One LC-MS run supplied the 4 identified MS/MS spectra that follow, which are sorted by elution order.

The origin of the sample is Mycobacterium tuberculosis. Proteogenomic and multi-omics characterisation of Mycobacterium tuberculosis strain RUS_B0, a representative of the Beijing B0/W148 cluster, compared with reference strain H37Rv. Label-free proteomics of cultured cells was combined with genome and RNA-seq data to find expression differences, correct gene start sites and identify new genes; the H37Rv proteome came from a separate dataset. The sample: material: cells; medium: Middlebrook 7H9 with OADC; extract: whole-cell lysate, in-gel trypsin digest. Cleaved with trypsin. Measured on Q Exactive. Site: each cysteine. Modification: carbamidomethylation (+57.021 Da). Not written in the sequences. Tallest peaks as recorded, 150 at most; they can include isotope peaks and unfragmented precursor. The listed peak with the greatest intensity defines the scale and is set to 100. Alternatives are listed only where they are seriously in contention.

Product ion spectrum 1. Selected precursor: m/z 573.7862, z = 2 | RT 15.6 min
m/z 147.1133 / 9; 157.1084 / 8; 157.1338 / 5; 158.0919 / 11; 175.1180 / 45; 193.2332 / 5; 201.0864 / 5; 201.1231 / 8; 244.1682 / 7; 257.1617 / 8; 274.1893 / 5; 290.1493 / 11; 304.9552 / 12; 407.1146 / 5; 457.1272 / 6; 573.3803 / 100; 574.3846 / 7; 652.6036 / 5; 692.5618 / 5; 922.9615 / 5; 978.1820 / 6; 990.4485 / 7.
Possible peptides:
#1 RPFVNGGEDR [0.90]
Fragment matches: 175.12 -> y1 | 290.15 -> y2 | 990.45 -> y9 | 157.11 -> y1-H2O | 158.09 -> y1-NH3

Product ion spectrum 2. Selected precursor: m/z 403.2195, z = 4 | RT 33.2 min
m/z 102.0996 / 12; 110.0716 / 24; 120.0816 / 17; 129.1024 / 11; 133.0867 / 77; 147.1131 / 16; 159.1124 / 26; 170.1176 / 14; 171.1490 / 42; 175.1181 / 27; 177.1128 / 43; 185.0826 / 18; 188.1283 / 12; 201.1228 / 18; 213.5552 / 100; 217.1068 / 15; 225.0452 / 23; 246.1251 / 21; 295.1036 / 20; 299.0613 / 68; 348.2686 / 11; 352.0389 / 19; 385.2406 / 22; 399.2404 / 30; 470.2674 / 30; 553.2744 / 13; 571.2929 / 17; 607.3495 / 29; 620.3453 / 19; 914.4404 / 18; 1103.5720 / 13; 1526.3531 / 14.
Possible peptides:
#1 KAQAAILDDLEGTHK [0.90]
Fragment matches: 147.11 -> y1 | 571.29 -> y5 | 399.24 -> b4 | 470.27 -> b5 | 129.10 -> y1-H2O | 553.27 -> y5-H2O | 110.07 -> imm H

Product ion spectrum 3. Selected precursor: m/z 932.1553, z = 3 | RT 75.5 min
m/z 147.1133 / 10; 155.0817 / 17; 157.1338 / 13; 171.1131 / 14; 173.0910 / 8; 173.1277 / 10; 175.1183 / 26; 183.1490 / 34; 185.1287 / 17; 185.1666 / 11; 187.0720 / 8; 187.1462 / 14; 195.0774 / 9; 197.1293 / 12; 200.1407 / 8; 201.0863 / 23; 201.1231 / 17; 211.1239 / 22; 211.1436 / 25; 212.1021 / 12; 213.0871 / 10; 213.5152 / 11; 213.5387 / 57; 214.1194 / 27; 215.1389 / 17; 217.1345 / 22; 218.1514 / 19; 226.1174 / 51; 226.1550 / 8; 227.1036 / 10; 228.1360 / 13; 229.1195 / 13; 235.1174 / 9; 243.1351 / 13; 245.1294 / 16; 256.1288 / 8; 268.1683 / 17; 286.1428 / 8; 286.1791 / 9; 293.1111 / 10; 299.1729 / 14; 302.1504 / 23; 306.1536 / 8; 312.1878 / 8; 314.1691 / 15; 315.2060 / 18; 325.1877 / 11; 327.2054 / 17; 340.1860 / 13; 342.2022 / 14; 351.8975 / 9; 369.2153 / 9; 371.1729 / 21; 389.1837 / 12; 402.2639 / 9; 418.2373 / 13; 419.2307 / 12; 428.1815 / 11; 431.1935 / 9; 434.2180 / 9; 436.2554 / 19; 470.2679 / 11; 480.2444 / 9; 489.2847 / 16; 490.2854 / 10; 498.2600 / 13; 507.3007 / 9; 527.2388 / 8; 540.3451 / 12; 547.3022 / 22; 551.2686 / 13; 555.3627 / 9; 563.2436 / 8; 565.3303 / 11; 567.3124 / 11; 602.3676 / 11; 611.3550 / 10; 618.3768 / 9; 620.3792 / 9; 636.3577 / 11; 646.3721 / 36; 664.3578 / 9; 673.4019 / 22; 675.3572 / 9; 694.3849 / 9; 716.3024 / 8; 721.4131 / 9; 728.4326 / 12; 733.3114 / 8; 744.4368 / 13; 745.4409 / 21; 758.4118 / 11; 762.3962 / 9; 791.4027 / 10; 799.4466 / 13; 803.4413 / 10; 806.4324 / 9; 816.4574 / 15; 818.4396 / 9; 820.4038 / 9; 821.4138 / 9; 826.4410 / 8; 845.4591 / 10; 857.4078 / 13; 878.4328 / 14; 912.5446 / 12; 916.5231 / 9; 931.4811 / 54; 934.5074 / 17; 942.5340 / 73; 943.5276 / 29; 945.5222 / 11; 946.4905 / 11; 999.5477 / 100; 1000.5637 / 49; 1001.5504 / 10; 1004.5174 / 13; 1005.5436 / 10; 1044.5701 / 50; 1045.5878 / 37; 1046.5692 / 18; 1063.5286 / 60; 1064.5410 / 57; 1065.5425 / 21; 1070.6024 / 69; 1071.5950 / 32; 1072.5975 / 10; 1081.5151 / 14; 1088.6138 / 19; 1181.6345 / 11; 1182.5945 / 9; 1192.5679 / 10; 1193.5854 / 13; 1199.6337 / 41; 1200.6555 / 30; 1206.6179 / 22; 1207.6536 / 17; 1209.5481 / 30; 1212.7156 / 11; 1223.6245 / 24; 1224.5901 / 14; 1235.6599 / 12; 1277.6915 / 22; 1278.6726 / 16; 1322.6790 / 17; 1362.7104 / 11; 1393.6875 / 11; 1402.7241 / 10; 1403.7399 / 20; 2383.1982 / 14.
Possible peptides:
#1 GAPHALVVADLPFGSYEAGPTAALAAATR [0.99]
Fragment matches: 175.12 -> y1 | 418.24 -> y4 | 489.28 -> y5 | 602.37 -> y6 | 673.40 -> y7 | 744.44 -> y8 | 942.53 -> y10 | 999.55 -> y11 | 1070.60 -> y12 | 1199.63 -> y13 | 1362.71 -> y14 | 226.12 -> b3 | 434.22 -> b5 | 547.30 -> b6 | 646.37 -> b7 | 745.44 -> b8 | 816.46 -> b9 | 1044.57 -> b11 | 1181.63 -> y13-H2O | 1182.59 -> y13-NH3 | 1207.65 -> y25-H2O++ | 664.36 -> b14-H2O++ | 618.38 -> a7 | 214.12 -> int. AAA | 256.13 -> int. GPT | 302.15 -> int. PFG | 306.15 -> int. APH | 327.21 -> int. AALA | 389.18 -> int. PFGS | 490.29 -> y5 13C

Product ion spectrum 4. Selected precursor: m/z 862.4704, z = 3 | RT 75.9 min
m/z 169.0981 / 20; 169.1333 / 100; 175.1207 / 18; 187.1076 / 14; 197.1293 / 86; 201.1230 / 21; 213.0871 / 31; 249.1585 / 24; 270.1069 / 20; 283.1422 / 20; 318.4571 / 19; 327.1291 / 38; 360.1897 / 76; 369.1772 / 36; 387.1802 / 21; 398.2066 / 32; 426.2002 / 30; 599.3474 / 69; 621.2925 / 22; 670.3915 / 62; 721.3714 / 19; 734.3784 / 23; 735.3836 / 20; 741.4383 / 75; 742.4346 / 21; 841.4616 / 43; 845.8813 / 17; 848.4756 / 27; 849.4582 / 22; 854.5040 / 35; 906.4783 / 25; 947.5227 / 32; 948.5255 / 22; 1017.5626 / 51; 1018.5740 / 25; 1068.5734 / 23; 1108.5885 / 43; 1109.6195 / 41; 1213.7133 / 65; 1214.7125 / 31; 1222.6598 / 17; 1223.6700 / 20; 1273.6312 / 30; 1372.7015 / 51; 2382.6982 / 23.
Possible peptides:
#1 LKGASIYDVPDGGVPVYIAAGGPAVAK [0.90]
Fragment matches: 599.35 -> y7 | 670.39 -> y8 | 741.44 -> y9 | 854.50 -> y10 | 1017.56 -> y11 | 1213.71 -> y13 | 1108.59 -> y23++ | 947.52 -> b9 | 1273.63 -> b13 | 1372.70 -> b14 | 201.12 -> y2-NH3 | 270.11 -> int. PDG | 283.14 -> int. AGGP | 327.13 -> int. PDGG | 360.19 -> int. PVY | 369.18 -> int. VPDG | 426.20 -> int. PDGGV | 948.53 -> b9 13C | 1018.57 -> y11 13C | 1214.71 -> y13 13C